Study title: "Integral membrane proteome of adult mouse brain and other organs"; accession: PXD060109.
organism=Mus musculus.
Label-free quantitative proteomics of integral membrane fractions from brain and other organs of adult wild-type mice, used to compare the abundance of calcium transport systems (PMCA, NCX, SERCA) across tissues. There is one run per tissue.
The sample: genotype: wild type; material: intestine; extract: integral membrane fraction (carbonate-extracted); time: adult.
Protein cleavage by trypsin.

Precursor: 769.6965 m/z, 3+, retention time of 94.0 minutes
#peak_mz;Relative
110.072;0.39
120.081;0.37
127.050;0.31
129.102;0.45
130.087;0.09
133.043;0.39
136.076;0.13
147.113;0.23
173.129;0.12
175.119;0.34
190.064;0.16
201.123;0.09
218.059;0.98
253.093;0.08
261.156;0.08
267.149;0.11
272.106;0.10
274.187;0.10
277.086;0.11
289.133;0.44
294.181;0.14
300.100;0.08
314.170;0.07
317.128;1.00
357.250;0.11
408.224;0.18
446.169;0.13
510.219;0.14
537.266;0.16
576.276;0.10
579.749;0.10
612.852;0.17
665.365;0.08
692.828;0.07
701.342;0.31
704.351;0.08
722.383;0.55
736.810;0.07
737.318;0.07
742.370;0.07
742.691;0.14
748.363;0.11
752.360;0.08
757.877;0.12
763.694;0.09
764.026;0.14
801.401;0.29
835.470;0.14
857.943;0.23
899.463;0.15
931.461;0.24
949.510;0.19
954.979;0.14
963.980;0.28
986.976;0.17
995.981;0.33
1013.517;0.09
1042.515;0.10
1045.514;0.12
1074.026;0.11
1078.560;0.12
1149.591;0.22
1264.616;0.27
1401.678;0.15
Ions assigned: y1 (147.113); y2 (294.181); y3 (408.224); y4 (537.266); y5 (665.365); y6 (722.383); y7 (835.470); y8 (949.510); y9 (1078.560); y10 (1149.591); y11 (1264.616); y12 (1401.678); y12++ (701.342); y13++ (757.877); y14++ (801.401); y15++ (857.943); y16++ (931.461); y17++ (995.981); y18++ (1045.514); y19++ (1074.026); b2 (218.059); b3 (317.128); b4 (446.169); b10++ (579.749); b13++ (736.810); y1-H2O (129.102); y1-NH3 (130.087); y12-NH3++ (692.828); y16-CH4SO++ (899.463); y17-CH4SO++ (963.980); y17-H2O++ (986.976); y18-CH4SO++ (1013.517); a1 (133.043); a2 (190.064); a3 (289.133); parent-CH4SO+++ (748.363); parent-H2O+++ (763.694); parent-NH3+++ (764.026); int LS-CO (173.129); int LS (201.123); int HD (253.093); int EM(+15.99) (277.086); immonium H (110.072); immonium F (120.081)
Candidates, best first:
1. C(+57.02)GVEM(+15.99)LSLHDAENIGKENFK (near certain)
Elemental formula: C97H155N27O34S2
Monoisotopic mass: 2306.0671 Da
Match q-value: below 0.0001
Protein: Long-chain-fatty-acid--CoA ligase 5 (Acsl5, Q8JZR0)
Measured neutral mass: 2306.068 Da
Stretches of unproven order: none